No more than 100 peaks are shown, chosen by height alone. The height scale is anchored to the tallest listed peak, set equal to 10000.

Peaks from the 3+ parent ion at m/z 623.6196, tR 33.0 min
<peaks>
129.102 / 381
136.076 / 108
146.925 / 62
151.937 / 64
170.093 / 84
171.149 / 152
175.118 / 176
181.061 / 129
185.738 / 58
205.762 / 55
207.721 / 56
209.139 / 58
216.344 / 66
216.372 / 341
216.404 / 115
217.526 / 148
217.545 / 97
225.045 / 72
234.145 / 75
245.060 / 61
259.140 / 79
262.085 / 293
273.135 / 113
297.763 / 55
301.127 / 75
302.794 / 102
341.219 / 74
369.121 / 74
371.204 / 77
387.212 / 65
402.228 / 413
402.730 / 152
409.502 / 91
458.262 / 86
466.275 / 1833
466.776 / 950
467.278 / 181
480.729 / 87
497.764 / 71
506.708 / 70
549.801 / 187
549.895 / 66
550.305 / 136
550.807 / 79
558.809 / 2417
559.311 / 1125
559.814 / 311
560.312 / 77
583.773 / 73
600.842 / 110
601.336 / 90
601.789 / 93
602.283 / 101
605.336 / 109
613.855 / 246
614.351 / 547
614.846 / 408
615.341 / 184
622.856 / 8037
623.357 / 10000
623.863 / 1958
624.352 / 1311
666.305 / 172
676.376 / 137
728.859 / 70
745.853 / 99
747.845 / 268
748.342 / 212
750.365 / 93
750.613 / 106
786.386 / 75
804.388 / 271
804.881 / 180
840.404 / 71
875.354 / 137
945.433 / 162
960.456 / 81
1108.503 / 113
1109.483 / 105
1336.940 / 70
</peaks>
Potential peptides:
- NM[Oxidation]LYEELSSSHSDRGK (fairly high)
Mods: oxidation on M2; Chemical formula: C76H121N23O30S; Precursor mass error: -0.0 ppm; Backbone bonds with an ion: 6 of 15; Taxon: Mus musculus; Observed mass: 1867.837 Da
Annotated peaks: 129.102 [y1-H2O]; 136.076 [immonium Y]; 245.060 [b2-NH3]; 262.085 [b2]; 273.135 [y5-NH3 2+]; 480.729 [y9 2+]; 601.789 [y11 2+]; 602.283 [prec-CH4SO 3+]; 666.305 [y12 2+]; 747.845 [y13 2+]; 748.342 [y13 2+ iso1]; 786.386 [y7]; 804.388 [y14 2+]; 960.456 [y9]

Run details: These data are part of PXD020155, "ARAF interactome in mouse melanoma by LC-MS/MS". Sample species: Mus musculus. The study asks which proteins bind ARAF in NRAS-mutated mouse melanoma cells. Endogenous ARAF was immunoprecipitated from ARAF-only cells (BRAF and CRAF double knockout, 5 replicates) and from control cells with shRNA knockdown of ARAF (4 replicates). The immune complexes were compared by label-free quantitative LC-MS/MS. Conditions of this sample: strain: NRAS-mutated mouse melanoma cells; material: cultured melanoma cells; medium: HAM F-12 with 10% fetal bovine serum; extract: anti-ARAF immunoprecipitation, on-bead tryptic digest. enzyme=trypsin. Recorded with HCD fragmentation (instrument: Q Exactive HF-X).